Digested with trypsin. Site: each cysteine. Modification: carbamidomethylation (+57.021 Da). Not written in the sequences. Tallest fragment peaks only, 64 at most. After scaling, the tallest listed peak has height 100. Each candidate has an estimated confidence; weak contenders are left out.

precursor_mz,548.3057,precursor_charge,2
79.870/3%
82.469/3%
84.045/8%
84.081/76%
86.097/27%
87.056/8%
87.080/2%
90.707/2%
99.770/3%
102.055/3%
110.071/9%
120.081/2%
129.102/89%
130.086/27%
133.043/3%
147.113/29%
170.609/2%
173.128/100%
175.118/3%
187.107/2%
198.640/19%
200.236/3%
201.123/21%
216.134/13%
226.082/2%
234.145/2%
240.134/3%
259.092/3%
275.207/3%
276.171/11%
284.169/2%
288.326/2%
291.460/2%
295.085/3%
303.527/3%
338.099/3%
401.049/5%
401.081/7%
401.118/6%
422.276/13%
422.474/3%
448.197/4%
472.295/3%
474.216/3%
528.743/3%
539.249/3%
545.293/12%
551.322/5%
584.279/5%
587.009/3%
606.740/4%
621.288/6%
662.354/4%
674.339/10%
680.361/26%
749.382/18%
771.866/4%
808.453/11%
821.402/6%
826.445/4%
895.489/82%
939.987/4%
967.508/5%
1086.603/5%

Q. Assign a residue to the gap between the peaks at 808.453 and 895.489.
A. The gap comes to 87.036. The residue that fits is serine (S), residue mass 87.032.

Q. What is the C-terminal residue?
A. Lysine (K).

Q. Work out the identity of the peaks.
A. y1 +K 147.113; y2 +K 275.207; y3 +F 422.276; y4 +E 551.322; y5 +E 680.361; y6 +K 808.453; y7 +S 895.489; b2 +SL 201.123; b5 +SKE 545.293; b6 +E 674.339; b7 +F 821.402; y1-H2O 129.102; y1-NH3 130.086; y5-H2O 662.354; a2 173.128; SK internal 216.134; EE internal 259.092; FK internal 276.171; SKEE internal 474.216; Imm-E-H2O 84.045; Imm-K-NH3 84.081; Imm-L/I 86.097; Imm-E 102.055; Imm-F 120.081

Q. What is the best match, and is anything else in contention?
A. {"SLSKEEFKK": "near certain, 99%"}